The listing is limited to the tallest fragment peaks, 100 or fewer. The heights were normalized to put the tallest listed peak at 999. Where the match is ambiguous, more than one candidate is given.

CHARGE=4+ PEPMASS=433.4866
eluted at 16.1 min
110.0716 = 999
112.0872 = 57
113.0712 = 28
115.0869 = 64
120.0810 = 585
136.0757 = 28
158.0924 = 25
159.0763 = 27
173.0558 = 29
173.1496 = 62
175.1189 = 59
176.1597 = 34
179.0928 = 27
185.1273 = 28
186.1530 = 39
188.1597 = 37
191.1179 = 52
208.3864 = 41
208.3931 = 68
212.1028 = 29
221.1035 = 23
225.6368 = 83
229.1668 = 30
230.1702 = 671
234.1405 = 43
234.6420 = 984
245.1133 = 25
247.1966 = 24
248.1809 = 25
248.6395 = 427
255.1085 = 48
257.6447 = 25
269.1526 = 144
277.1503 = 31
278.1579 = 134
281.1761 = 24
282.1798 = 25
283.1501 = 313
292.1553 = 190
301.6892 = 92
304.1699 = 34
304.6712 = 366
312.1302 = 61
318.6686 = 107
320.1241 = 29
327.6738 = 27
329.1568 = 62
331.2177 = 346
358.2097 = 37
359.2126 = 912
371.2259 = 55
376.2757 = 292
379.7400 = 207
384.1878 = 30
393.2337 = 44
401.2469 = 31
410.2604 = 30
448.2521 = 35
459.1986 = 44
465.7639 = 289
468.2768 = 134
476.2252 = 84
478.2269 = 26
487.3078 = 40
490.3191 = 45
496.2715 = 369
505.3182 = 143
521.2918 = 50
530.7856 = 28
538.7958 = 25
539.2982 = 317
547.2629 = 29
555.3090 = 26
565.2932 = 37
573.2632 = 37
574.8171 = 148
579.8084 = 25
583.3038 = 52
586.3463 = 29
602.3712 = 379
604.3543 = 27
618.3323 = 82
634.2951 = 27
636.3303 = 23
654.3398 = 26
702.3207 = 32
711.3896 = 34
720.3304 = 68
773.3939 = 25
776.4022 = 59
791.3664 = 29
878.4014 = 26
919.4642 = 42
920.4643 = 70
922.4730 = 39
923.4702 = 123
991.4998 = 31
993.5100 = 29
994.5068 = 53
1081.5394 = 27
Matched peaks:
376.2757  y1
505.3182  y2
602.3712  y3
301.6892  y3++
379.7400  y4++
465.7639  y6++
539.2982  y7++
574.8171  y8++
618.3323  y9++
359.2126  b1
496.2715  b2
248.6395  b2++
583.3038  b3
292.1553  b3++
654.3398  b4
327.6738  b4++
487.3078  y2-H2O
371.2259  y4-NH3++
530.7856  y7-NH3++
283.1501  b3-H2O++
636.3303  b4-H2O
318.6686  b4-H2O++
478.2269  b7-H2O++
331.2177  a1
468.2768  a2
555.3090  a3
159.0763  int(SA)
173.0558  int(GD)
320.1241  int(FGD)
329.1568  int(GDR)
476.2252  int(FGDR)
110.0716  immonium H
112.0872  immonium R-NH3
120.0810  immonium F
230.1702  tag ion
Leading candidate: (tmt)-EHSAFGDRPEK(tmt) (99%)
Elemental formula: C70[13C]8H121N19[15N]2O23
Calculated monoisotopic mass: 1729.9153 Da
Mass error: +1.1 ppm
Intensity explained: 65%
Bonds covered: 9 of 10
Species: Homo sapiens
Order not shown by the fragments: G6-D7

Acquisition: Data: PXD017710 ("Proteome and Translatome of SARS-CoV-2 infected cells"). Sample species: Homo sapiens. The sample: run type: fraction series; material: cells; fraction: 3. The enzyme used for digestion was trypsin. The instrument in this experiment was Q Exactive HF; ions were fragmented by HCD.